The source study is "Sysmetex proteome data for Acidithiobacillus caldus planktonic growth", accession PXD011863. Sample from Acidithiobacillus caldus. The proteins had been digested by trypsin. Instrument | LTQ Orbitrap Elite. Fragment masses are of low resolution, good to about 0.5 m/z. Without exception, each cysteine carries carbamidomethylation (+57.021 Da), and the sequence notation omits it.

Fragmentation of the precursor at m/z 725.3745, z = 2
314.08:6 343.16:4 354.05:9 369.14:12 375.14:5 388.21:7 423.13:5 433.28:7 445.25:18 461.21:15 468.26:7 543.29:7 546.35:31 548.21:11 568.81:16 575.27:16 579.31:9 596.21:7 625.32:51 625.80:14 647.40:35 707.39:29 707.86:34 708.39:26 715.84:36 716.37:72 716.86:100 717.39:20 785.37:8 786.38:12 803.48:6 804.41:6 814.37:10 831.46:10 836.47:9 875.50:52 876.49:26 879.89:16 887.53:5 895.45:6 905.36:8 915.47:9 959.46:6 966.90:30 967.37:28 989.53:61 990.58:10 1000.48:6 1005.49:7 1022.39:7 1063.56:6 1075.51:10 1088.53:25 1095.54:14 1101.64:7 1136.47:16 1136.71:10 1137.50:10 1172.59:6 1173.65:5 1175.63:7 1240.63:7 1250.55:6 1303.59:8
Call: SLIM(ox)NPMTTGLQK
Match probability: 99%
Modified residues: oxidation on M4 | Theoretical neutral mass: 1448.7367 Da | Intensity explained: 48% | Observed mass: 1448.734 Da
Fragment assignments: precursor-18^2 (716.86), y9 (989.53), y8 (875.50), y11^2 (625.32), y6 (647.40), y5 (546.35), y8+i (876.49), y4 (445.25), y10 (1136.47), y10^2 (568.81), b5 (575.27), b4 (461.21), b7-17 (786.38), y9+i (990.58), b12 (1303.59), b7-18 (785.37), b11 (1175.63), y3 (388.21), b9 (1005.49), a4 (433.28), b3 (314.08), b7 (803.48), b8-17 (887.53)